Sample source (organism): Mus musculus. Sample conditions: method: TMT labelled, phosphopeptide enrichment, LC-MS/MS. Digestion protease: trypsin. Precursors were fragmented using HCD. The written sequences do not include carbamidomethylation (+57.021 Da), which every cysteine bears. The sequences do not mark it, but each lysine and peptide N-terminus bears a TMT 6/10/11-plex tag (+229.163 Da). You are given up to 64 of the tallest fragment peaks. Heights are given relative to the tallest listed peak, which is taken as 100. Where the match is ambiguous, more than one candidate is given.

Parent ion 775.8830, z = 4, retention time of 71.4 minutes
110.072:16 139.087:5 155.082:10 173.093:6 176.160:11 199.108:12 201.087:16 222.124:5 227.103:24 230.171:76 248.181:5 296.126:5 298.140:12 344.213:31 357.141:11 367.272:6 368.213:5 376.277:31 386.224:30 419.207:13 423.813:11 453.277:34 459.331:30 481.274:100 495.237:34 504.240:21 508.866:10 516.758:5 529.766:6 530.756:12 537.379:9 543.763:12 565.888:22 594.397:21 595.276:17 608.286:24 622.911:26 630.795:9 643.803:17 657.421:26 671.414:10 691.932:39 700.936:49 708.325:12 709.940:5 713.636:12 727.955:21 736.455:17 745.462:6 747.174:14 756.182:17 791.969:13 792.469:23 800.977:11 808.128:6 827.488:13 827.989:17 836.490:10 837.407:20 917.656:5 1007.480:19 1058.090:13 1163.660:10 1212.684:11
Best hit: NHPGSDTS[Phospho]PEAEASS[Phospho]GGGGVALKK
Estimated probability: 75%
Alternatives: NHPGSDTS[Phospho]PEAEAS[Phospho]SGGGGVALKK (confidence 15%); NHPGSDT[Phospho]SPEAEASS[Phospho]GGGGVALKK (confidence 5%)
Protein match: Large neutral amino acids transporter small subunit 2 (Slc7a8, Q9QXW9) | Location: 14-37 | Organism: Mus musculus
Fragment ions (first sequence):
110.072	imm(H)
155.082	internal PG
173.093	internal EA-CO
199.108	internal PE-CO
201.087	internal EA
227.103	internal PE
230.171	cleaved tag
298.140	internal PEA
344.213	b1
357.141	internal PGSD
367.272	y2 2+
376.277	y1
419.207	b6 2+
423.813	y3 2+
453.277	a2
459.331	y4 2+
481.274	b2
504.240	b8-H3PO4 2+
508.866	y5 2+
537.379	y6 2+
565.888	y7 2+
594.397	y8 2+
622.911	y9 2+
657.421	y10-H3PO4 2+
700.936	y11-H3PO4 2+
736.455	y12-H3PO4 2+
800.977	y13-H3PO4 2+
836.490	y14-H3PO4 2+
837.407	b6
917.656	y4
1007.480	b8-H3PO4